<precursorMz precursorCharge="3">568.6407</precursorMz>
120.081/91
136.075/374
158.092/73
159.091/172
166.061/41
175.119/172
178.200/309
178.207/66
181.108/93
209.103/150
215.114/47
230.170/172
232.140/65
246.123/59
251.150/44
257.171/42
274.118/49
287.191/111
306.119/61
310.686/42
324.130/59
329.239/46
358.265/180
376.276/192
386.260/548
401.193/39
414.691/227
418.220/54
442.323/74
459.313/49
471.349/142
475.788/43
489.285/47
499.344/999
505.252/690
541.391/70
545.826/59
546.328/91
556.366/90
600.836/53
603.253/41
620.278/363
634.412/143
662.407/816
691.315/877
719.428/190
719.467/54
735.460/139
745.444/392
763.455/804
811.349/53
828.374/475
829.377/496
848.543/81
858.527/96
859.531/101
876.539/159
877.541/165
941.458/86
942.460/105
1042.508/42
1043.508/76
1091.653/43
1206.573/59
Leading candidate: [TMT6plex]-GVLYTIHADSWGR
Posterior probability: 0.99
Lower-ranked matches: none in contention
Precursor error: +0.5 ppm
Backbone bonds with an ion: 12 of 12
Source protein: Protein-glucosylgalactosylhydroxylysine glucosidase (Pgghg, Q8BP56)
Protein positions: 224-236
Stretches of unproven order: none
Peak annotations: 136.075 imm(Y); 158.092 y1-NH3; 159.091 imm(W); 175.119 y1; 181.108 int. HA-CO; 209.103 int. HA; 215.114 y2-NH3; 230.170 intact tag; 232.140 y2; 246.123 int. SW-CO; 251.150 int. IH; 274.118 int. SW; 287.191 b1; 324.130 int. HAD; 358.265 a2; 386.260 b2; 401.193 y3-NH3; 414.691 y7^2; 418.220 y3; 471.349 a3; 499.344 b3; 505.252 y4; 603.253 y5-NH3; 620.278 y5; 634.412 a4; 662.407 b4; 691.315 y6; 735.460 a5; 745.444 b5-H2O; 763.455 b5; 811.349 y7-NH3; 828.374 y7; 829.377 y7 M+1; 848.543 a6; 858.527 b6-H2O; 859.531 b6-H2O M+1; 876.539 b6; 877.541 b6 M+1; 941.458 y8; 1042.508 y9

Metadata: Organism: Mus musculus. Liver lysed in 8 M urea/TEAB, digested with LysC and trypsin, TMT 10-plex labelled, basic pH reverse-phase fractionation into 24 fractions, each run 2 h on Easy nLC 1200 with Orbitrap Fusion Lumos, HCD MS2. Protein cleavage by trypsin. Instrument: Orbitrap Fusion Lumos (fragmentation by HCD).